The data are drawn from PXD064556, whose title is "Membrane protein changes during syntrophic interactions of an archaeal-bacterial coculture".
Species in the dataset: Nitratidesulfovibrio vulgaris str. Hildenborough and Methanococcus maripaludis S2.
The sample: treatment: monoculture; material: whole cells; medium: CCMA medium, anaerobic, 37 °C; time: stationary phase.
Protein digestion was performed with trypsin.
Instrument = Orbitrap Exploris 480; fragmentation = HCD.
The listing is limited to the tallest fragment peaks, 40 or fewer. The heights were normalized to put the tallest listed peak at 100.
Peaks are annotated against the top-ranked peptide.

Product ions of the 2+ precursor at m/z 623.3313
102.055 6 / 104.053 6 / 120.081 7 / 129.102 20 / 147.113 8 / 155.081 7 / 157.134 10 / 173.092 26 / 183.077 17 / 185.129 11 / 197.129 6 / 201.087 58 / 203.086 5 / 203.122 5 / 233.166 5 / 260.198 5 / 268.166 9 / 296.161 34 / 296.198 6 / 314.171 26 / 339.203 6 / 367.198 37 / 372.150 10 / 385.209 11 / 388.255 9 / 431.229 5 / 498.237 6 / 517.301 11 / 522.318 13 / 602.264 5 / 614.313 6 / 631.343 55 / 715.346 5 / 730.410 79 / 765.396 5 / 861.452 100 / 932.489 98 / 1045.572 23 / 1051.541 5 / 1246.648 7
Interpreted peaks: 147.11 [y1 +K]; 260.20 [y2 +L]; 388.26 [y3 +Q]; 517.30 [y4 +E]; 631.34 [y5 +N]; 730.41 [y6 +V]; 861.45 [y7 +M]; 431.23 [y7++]; 932.49 [y8 +A]; 1045.57 [y9 +L]; 201.09 [b2 +EA]; 314.17 [b3 +L]; 385.21 [b4 +A]; 129.10 [y1-H2O]; 183.08 [b2-H2O]; 296.16 [b3-H2O]; 367.20 [b4-H2O]; 498.24 [b5-H2O]; 102.06 [a1]; 173.09 [a2]; 157.13 [int. AL-CO]; 185.13 [int. AL]; 203.09 [int. AM]; 372.15 [int. NEQ]; 104.05 [imm. M]
ID: EALAMVNEQLK - 0.99
Elemental formula: C53H92N14O18S
Theoretical neutral mass: 1244.6435 Da
Precursor mass error: +3.7 ppm
Cleavages seen: 9 of 10
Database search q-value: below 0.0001
Protein: H(2)/formate:CoB-CoM heterodisulfide,ferredoxin reductase subunit B2 (hdrB2, Q6LYD8)
Protein positions: 97-107
Protein's organism: Methanococcus maripaludis